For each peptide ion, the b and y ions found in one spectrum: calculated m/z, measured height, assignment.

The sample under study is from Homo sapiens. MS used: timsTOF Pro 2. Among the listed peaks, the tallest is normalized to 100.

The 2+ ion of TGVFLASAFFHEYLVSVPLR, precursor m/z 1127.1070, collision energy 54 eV
[385.26,100] <y3>
[405.21,6] <b4>
[484.32,49] <y4>
[571.36,42] <y5>
[589.33,43] <b6>
[670.42,36] <y6>
[747.40,47] <b8>
[783.51,30] <y7>
[894.47,34] <b9>
[946.57,25] <y8>
[1041.54,47] <b10>
[1075.61,13] <y9>
[1212.67,41] <y10>

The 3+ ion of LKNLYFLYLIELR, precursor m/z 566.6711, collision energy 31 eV
[242.19,14] <b2>
[288.20,17] <y2>
[356.23,11] <b3>
[390.23,21] <b6++>
[403.74,23] <y6++>
[417.25,25] <y3>
[460.28,19] <y7++>
[469.31,9] <b4>
[530.33,100] <y4>
[615.35,17] <y9++>
[632.38,8] <b5>
[643.41,54] <y5>
[779.45,19] <b6>
[806.48,45] <y6>
[892.53,41] <b7>
[919.56,11] <y7>
[1055.59,15] <b8>
[1066.63,9] <y8>
[1168.68,8] <b9>

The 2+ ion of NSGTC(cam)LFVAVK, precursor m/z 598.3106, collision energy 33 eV
[317.22,52] <y3>
[360.15,60] <b4>
[416.29,33] <y4>
[563.36,66] <y5>
[676.44,66] <y6>
[780.33,100] <b7>
[836.47,7] <y7>
[879.40,37] <b8>
[937.52,29] <y8>
[994.54,53] <y9>
[1081.57,13] <y10>

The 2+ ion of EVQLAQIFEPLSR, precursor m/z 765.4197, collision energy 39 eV
[229.12,59] <b2>
[357.18,74] <b3>
[375.24,39] <y3>
[470.26,25] <b4>
[472.29,57] <y4>
[541.30,18] <b5>
[601.33,55] <y5>
[669.36,25] <b6>
[748.40,57] <y6>
[782.44,37] <b7>
[861.48,75] <y7>
[929.51,34] <b8>
[989.54,99] <y8>
[1060.58,100] <y9>
[1173.66,24] <y10>